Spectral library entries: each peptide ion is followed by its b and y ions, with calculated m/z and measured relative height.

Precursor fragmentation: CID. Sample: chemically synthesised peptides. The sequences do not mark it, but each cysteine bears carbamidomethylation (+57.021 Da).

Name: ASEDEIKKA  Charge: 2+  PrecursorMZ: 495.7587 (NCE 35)
159.076 9 b2
218.150 16 y2
346.245 13 y3
387.187 2 b7^2
403.146 10 b4
416.724 26 y7^2
451.235 15 b8^2
459.329 13 y4
460.240 100 y8^2
532.189 8 b5
588.372 14 y5
645.273 17 b6
703.398 26 y6
773.368 5 b7
832.441 15 y7
901.463 1 b8
919.473 2 y8

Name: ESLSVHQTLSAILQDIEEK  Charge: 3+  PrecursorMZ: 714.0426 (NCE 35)
276.155 6 y2
381.187 3 y6^2
405.198 21 y3
437.729 10 y7^2
441.719 2 b8^2
494.271 13 y8^2
498.261 5 b9^2
518.282 14 y4
529.790 7 y9^2
541.777 7 b10^2
573.306 9 y10^2
577.296 35 b11^2
629.848 2 y11^2
633.309 93 y5
653.325 1 b6
680.372 4 y12^2
690.380 61 b13^2
744.401 16 y13^2
754.409 29 b14^2
761.368 96 y6
781.384 3 b7
811.923 16 b15^2
812.931 17 y14^2
862.465 3 y15^2
868.465 44 b16^2
874.452 100 y7
882.432 4 b8
905.981 4 y16^2
932.986 33 b17^2
962.523 2 y17^2
987.536 23 y8
995.516 11 b9
997.507 31 b18^2
1006.039 2 y18^2
1058.573 5 y9
1082.548 5 b10
1145.605 12 y10
1153.585 15 b11
1266.669 10 b12
1379.753 1 b13

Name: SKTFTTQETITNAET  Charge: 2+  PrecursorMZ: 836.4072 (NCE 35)
320.145 3 y3
397.706 2 b7^2
434.188 4 y4
464.250 7 b4
512.751 1 b9^2
535.236 23 y5
565.298 9 b5
648.320 13 y6
666.346 11 b6
676.838 4 b12^2
712.357 26 b13^2
749.368 17 y7
776.878 100 b14^2
792.891 2 y14^2
794.404 20 b7
878.410 10 y8
923.447 26 b8
1006.469 12 y9
1024.495 19 b9
1107.516 11 y10
1137.579 98 b10
1208.564 9 y11
1238.626 27 b11
1352.669 17 b12
1355.633 3 y12
1423.706 22 b13
1456.680 5 y13